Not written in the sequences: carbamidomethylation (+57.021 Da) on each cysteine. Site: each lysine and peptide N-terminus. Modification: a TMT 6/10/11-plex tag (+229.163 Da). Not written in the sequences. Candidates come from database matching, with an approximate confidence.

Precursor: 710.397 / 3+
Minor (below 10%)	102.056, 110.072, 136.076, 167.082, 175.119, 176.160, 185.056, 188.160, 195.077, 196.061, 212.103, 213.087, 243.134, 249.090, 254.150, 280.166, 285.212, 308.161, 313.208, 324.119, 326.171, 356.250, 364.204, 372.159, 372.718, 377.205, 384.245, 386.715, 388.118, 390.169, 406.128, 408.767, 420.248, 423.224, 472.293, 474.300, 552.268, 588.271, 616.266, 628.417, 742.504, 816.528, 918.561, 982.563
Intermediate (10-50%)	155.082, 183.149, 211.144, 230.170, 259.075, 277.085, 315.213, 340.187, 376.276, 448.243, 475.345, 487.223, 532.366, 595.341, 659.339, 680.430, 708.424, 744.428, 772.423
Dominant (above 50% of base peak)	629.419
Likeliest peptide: M(+15.99)APNIPLEM(+15.99)ELPGVK
How sure: 99%
Could also be: none
Cleavages seen: 10 of 14
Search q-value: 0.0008
Source protein: PDZ and LIM domain protein 3 (Pdlim3, A0A1B0GSX6)
Taxon: Mus musculus
What each peak is:
629.419 y4
376.276 y1
772.423 b5
230.170 tag ion
183.149 int. IP-CO
259.075 int. EM(+15.99)-H2O
532.366 y3
340.187 int. PLE
659.339 b4
211.144 int. IP
708.424 b5-CH4SO
277.085 int. EM(+15.99)
595.341 b4-CH4SO
744.428 a5
487.223 int. PLEM(+15.99)
315.213 y4++
448.243 b2
475.345 y2
155.082 int. PG
384.245 b2-CH4SO
616.266 int. PLEM(+15.99)E
377.205 b1
388.118 int. EM(+15.99)E-H2O
390.169 int. LEM(+15.99)
243.134 int. LE
406.128 int. EM(+15.99)E
742.504 y5
372.159 int. LEM(+15.99)-H2O
249.090 int. EM(+15.99)-CO
918.561 b7-CH4SO
420.248 a2
212.103 int. PN
102.056 E immonium
254.150 int. PGV
982.563 b7

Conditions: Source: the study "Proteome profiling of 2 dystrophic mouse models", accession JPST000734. This sample is of Mus musculus origin. Sample conditions: strain: C57BL/6 background; material: tibialis anterior muscle; health: mixed: healthy and Duchenne muscular dystrophy models; time: 80 weeks of age; multiplexed genotypes: wild type, mdx, mdx52 (3 mice each); fraction: IEF fraction 59. The peptides come from proteins digested with trypsin. Instrument and fragmentation method: Q Exactive, HCD.